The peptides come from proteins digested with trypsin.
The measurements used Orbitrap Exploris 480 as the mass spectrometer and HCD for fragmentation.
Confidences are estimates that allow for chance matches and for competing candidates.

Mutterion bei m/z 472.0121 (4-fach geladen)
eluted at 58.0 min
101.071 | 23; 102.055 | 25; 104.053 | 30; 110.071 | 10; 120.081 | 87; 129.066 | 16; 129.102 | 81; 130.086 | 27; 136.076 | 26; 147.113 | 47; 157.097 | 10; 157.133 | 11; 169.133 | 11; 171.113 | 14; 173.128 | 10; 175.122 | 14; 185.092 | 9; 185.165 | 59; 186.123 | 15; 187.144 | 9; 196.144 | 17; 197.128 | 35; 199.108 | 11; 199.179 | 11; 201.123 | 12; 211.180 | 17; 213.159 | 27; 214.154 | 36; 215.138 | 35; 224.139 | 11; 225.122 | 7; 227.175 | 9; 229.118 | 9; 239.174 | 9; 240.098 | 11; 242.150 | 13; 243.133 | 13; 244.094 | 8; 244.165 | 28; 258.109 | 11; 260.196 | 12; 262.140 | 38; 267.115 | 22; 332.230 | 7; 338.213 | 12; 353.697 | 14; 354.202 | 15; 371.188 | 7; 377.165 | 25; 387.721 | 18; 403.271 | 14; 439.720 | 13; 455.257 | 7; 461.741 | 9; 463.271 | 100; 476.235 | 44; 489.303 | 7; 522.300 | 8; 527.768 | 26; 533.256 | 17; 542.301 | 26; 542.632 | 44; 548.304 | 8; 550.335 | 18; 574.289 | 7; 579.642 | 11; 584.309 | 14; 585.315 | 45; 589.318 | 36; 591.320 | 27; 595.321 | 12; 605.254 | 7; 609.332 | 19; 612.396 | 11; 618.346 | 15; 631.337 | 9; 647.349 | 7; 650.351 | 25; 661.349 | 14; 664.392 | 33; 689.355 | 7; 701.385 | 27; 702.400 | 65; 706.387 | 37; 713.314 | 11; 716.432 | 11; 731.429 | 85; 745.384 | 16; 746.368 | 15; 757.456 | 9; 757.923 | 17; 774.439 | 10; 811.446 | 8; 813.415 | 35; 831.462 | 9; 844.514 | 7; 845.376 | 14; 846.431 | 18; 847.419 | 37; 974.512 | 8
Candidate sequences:
1. LEQIGKELAELKEQEK [90%]
PTMs: none; Precursor error: -0.6 ppm; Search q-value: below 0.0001; Precursor neutral mass: 1884.019 Da; Residues the ladder does not order: G5-L8, A9-E10, E13-E15
Labelled peaks: y_1 +K (147.113), y_4 +EQE (533.256), y_5 +K (661.349), y_6 +L (774.439), y_6++ (387.721), y_8 +AE (974.512), y_12++ (701.385), y_13++ +I (757.923), y_14+++ +Q (548.304), y_15+++ +E (591.320), b_2 +LE (243.133), b_3 +Q (371.188), y_1-H2O (129.102), y_1-NH3 (130.086), b_2-H2O (225.122), a_2 (215.138), Q immonium (101.071), E immonium (102.055)
Looks chimeric with: QILLVDDK (2+, m/z 472.28): b_2 (242.150), y_2 (262.140), y_3 (377.165), y_4 (476.235), y_5 (589.318), y_6 (702.400)